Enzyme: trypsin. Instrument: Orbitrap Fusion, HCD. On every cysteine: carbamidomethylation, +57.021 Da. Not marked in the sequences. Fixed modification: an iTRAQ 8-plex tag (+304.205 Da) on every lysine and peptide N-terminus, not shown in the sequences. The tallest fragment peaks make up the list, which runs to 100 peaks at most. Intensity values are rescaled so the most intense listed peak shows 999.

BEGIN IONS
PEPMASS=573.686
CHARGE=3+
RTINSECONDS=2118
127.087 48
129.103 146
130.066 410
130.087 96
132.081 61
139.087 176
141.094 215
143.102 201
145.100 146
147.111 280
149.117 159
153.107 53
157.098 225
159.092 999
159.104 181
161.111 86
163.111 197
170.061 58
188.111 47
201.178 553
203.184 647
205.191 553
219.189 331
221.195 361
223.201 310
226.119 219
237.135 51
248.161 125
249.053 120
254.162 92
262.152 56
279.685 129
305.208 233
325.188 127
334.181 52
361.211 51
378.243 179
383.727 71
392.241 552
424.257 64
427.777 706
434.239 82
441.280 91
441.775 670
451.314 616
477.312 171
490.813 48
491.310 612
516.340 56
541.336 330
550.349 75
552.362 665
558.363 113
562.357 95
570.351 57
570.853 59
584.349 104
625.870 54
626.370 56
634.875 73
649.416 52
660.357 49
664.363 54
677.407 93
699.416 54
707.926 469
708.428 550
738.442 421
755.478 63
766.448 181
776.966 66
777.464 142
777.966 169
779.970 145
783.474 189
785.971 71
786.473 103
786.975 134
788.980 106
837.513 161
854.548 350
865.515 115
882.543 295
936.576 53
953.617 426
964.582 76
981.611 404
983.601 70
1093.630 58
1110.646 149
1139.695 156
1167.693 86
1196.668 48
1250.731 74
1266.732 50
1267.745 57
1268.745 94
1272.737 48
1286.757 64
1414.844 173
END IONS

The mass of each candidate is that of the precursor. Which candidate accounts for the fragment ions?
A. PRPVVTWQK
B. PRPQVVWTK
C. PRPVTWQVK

B - PRPQVVWTK.

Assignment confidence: very high
Explained peaks: 451.314 (y1), 552.362 (y2), 738.442 (y3), 837.513 (y4), 936.576 (y5), 558.363 (b2), 279.685 (b2(2+)), 783.474 (b4), 392.241 (b4(2+)), 882.543 (b5), 441.775 (b5(2+)), 981.611 (b6), 491.310 (b6(2+)), 1167.693 (b7), 584.349 (b7(2+)), 1268.745 (b8), 634.875 (b8(2+)), 361.211 (y3-17(2+)), 541.336 (b2-17), 766.448 (b4-17), 383.727 (b4-17(2+)), 865.515 (b5-17), 964.582 (b6-17), 1250.731 (b8-18), 625.870 (b8-18(2+)), 755.478 (a4), 854.548 (a5), 953.617 (a6), 1139.695 (a7), 325.188 (int PQV), 424.257 (int PQVV), 159.092 (immonium W), 626.370 (b8-18(2+) 13C)